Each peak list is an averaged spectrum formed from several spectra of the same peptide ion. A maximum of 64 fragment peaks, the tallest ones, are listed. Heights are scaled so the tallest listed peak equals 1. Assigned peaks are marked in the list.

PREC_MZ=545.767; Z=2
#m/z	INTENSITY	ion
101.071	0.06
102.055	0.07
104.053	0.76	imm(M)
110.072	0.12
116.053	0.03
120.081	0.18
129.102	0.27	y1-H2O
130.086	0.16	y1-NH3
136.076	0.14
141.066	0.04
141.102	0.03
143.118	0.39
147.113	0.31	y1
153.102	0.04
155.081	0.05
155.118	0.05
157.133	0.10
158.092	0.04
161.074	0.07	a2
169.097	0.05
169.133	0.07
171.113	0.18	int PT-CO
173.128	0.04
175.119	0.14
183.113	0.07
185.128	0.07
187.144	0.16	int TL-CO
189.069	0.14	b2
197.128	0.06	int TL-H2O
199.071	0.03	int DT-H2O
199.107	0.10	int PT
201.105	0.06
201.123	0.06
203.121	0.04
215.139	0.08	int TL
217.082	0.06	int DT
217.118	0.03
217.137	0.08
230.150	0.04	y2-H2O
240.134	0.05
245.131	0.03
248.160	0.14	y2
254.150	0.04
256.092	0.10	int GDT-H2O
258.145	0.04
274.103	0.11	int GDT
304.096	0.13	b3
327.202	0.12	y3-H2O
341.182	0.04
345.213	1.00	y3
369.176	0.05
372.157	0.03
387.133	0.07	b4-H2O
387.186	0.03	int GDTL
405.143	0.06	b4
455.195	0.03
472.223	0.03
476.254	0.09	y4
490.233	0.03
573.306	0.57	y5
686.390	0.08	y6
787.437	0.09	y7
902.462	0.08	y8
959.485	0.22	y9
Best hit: MGDTLPMPTK
Confidence in the match: very high
Other possibilities: none in contention
PTMs: none
Chemical formula: C46H79N11O15S2
Calculated mass: 1089.5199 Da
Share of listed intensity explained: 68%
Cleavages seen: 9 of 9
Protein: Dipeptide and tripeptide permease A (dtpA, P77304)
Protein positions: 343-352
Species: Escherichia coli

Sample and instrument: Sample organism: Escherichia coli. For these spectra the fragmentation method was HCD.